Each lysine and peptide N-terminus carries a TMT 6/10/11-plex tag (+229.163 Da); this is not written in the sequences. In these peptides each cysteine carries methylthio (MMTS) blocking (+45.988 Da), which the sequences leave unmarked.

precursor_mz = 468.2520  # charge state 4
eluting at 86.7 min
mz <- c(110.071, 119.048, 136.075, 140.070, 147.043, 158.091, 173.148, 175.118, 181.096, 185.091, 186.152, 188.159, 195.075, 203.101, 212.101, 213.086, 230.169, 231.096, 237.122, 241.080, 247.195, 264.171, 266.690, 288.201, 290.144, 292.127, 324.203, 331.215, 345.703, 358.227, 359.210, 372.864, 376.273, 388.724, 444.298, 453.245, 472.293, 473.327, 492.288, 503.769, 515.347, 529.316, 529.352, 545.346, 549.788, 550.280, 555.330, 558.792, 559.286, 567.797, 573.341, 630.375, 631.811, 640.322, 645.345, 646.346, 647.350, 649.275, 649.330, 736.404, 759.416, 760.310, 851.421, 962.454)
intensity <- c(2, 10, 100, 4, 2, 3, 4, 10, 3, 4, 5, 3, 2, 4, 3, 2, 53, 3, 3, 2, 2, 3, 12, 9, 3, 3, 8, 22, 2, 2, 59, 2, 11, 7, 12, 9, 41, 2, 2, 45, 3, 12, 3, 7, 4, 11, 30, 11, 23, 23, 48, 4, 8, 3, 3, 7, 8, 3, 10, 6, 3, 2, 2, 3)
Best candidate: ELTYQTEEDRK (prob. 0.99)
Modified residues: only the fixed ones | Formula: C75[13C]8H134N18[15N]2O28 | Error: -5.2 ppm | Share of listed intensity explained: 78% | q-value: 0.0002 | Observed mass: 1868.979 Da
Fragment assignments: 136.075 is imm. Y, 203.101 is internal TE-CO, 213.086 is internal TE-H2O, 230.169 is intact tag, 231.096 is internal TE, 266.690 is y2++, 292.127 is internal YQ, 324.203 is y3++, 331.215 is a1, 359.210 is b1, 376.273 is y1, 388.724 is y4++, 444.298 is a2, 453.245 is y5++, 472.293 is b2, 503.769 is y6++, 515.347 is y2-NH3, 545.346 is a3, 555.330 is b3-H2O, 558.792 is y7-H2O++, 559.286 is y7-NH3++, 567.797 is y7++, 573.341 is b3, 630.375 is y3-NH3, 640.322 is y8-H2O++, 649.330 is y8++, 736.404 is b4, 759.416 is y4-NH3

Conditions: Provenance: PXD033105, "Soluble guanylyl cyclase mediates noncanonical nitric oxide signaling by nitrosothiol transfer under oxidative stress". Species listed for the study: Mus musculus and Rattus norvegicus. Protease for the digest: trypsin. Mass spectrometer used: Q Exactive HF.